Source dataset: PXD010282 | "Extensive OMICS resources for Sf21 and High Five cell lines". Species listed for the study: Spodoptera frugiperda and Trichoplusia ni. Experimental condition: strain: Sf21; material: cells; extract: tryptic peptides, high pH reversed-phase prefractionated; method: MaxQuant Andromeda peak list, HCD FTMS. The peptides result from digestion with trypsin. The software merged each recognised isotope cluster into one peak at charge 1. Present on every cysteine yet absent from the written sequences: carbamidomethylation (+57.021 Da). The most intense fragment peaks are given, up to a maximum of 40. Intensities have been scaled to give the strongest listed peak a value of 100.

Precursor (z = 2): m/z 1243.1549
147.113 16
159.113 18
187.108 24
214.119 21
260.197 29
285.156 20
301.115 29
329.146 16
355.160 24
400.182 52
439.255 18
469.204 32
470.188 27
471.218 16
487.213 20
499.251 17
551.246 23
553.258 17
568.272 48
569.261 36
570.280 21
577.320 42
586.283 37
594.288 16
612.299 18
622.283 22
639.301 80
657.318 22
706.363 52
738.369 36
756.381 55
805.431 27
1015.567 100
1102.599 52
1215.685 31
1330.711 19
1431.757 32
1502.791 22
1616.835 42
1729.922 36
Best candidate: SVADNVAVINATDLSPLVETTDIK
Conf.: almost certain
Elemental formula: C107H181N27O40; Error: -0.3 ppm; Share of listed intensity explained: 75%; Backbone bonds with an ion: 17 of 23; Protein: protein O-GlcNAc transferase (LOC118276516, A0A2H1VIU1); Position in protein: 757-780; Organism: Spodoptera frugiperda; Neutral mass: 2484.295 Da; Peptide ends: one end was not made by the enzyme; Order taken from the database: S1-V2, A3-N5, P16-L17, T20-D22
Identified fragments:
147.113 16 y1
159.113 18 a2
187.108 24 b2
214.119 21 int. NV
260.197 29 y2
285.156 20 int. NVA
301.115 29 int. ADN
329.146 16 int. DNV
355.160 24 b4-H2O
400.182 52 int. VADN
439.255 18 int. PLVE
469.204 32 b5-H2O
470.188 27 b5-NH3
471.218 16 ?
487.213 20 b5
499.251 17 ?
551.246 23 ?
553.258 17 ?
568.272 48 b6-H2O
569.261 36 b6-NH3
570.280 21 ?
577.320 42 y5
586.283 37 b6
594.288 16 ?
612.299 18 ?
622.283 22 ?
639.301 80 ?
657.318 22 b7
706.363 52 y6
738.369 36 ?
756.381 55 ?
805.431 27 y7
1015.567 100 y9
1102.599 52 y10
1215.685 31 y11
1330.711 19 y12
1431.757 32 y13
1502.791 22 y14
1616.835 42 y15
1729.922 36 y16